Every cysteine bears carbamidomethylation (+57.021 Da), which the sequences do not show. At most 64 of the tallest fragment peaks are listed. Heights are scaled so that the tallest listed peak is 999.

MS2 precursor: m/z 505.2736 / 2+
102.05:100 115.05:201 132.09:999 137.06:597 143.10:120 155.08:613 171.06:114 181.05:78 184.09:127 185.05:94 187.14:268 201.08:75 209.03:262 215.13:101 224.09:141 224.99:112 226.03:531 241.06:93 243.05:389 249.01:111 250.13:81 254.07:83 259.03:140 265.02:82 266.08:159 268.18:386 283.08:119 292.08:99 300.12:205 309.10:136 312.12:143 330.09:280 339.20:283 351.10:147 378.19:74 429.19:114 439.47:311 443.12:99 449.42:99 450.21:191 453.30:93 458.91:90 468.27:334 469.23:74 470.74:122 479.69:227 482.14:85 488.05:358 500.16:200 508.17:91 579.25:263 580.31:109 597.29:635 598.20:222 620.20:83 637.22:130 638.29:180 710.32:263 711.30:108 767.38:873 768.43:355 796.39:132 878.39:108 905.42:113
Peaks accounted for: 767.38 -> y7, 597.29 -> y5, 155.08 -> y1, 137.06 -> y1-H2O, 226.03 -> b2-NH3, 243.05 -> b2, 268.18 -> y2, 768.43 -> y7 M+1, 468.27 -> y4, 339.20 -> y3, 710.32 -> y6, 579.25 -> y5-H2O, 598.20 -> y5 M+1, 300.12 -> b3, 450.21 -> y4-H2O, 283.08 -> b3-NH3, 711.30 -> y6 M+1, 878.39 -> y8-NH3, 215.13 -> a2, 469.23 -> y4 M+1
Proposed sequence: NQGIEEALK[Label:13C(6)15N(2)], 99%
PTMs: a heavy SILAC label on K9
Precursor error: -0.5 ppm
Explained intensity: 49%
Measured neutral mass: 1008.533 Da

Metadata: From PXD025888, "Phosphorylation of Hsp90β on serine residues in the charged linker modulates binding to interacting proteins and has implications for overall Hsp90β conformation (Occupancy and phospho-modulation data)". The sample was sourced from Homo sapiens. Acquisition instrument: Orbitrap Fusion. MS2 resolution: low (0.5 m/z tolerance).